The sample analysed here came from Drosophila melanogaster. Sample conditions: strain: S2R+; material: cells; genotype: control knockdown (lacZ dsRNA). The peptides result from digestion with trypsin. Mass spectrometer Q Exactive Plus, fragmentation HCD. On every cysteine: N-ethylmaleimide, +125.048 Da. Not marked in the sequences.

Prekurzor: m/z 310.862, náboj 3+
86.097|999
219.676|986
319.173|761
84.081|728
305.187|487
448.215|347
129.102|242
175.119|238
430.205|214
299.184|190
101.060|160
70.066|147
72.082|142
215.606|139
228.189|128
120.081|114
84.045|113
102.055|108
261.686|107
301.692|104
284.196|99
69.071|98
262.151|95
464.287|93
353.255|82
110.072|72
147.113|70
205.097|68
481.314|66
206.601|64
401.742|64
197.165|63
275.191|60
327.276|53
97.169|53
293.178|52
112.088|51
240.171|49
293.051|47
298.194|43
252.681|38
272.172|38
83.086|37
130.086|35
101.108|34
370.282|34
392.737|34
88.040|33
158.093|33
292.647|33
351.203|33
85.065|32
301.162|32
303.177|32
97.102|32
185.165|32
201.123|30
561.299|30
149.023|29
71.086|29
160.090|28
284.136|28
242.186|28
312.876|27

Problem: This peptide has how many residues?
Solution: A total of 8 residues.

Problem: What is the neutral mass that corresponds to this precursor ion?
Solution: 929.564 Da, found by subtracting 1.00728 from the m/z and multiplying the difference by 3.

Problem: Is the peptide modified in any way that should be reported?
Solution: No, there is none to report.

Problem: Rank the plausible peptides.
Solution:
1) KKLIEGSR | 99%

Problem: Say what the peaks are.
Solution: 86.097 = imm. L/I | 319.173 = y3 | 84.081 = imm. K-NH3 | 305.187 = precursor-NH3+++ | 448.215 = y4 | 129.102 = b2++ | 175.119 = y1 | 430.205 = y4-H2O | 215.606 = y4-H2O++ | 84.045 = imm. E-H2O | 102.055 = imm. E | 262.151 = y2 | 353.255 = b3-NH3 | 401.742 = y7++ | 112.088 = imm. R-NH3 | 240.171 = b2-NH3 | 298.194 = b5-NH3++ | 101.108 = a1 | 370.282 = b3 | 392.737 = y7-H2O++ | 158.093 = y1-NH3 | 301.162 = y3-H2O | 561.299 = y5 | 160.090 = y3++ | 242.186 = b4++

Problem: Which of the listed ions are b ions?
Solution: b2, b3 and b4.

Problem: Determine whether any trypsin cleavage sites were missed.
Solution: 2 found, after K1 and K2.